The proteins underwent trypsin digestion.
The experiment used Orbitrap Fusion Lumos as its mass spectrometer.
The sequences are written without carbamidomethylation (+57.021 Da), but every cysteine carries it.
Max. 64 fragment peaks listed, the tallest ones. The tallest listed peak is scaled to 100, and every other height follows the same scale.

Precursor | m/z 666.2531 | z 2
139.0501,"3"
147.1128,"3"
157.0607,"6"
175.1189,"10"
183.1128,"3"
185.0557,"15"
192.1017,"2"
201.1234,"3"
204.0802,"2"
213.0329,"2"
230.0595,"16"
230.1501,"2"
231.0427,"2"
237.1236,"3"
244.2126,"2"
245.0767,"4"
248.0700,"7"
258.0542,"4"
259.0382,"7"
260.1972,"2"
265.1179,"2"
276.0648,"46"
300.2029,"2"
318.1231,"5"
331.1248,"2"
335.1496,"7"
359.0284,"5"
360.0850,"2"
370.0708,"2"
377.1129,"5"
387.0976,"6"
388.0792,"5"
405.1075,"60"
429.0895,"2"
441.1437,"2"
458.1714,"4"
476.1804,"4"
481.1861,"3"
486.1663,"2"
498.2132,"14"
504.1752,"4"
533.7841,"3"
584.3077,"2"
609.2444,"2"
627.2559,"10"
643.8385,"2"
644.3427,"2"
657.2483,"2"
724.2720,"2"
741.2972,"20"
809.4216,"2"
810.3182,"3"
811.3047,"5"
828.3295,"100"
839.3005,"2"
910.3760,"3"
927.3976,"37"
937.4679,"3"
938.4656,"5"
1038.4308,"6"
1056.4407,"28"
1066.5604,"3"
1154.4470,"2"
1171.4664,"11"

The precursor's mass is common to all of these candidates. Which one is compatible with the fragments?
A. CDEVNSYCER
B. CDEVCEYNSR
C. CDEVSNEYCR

C = CDEVSNEYCR.

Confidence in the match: 0.99
Interpreted peaks:
175.1189 → y1 +R
335.1496 → y2 +C
498.2132 → y3 +Y
627.2559 → y4 +E
741.2972 → y5 +N
828.3295 → y6 +S
927.3976 → y7 +V
1056.4407 → y8 +E
1171.4664 → y9 +D
276.0648 → b2 +CD
405.1075 → b3 +E
504.1752 → b4 +V
318.1231 → y2-NH3
481.1861 → y3-NH3
609.2444 → y4-H2O
724.2720 → y5-NH3
810.3182 → y6-H2O
811.3047 → y6-NH3
910.3760 → y7-NH3
1038.4308 → y8-H2O
1154.4470 → y9-NH3
258.0542 → b2-H2O
387.0976 → b3-H2O
486.1663 → b4-H2O
248.0700 → a2
377.1129 → a3
476.1804 → a4
657.2483 → p-H2O++
245.0767 → internal DE
331.1248 → internal SNE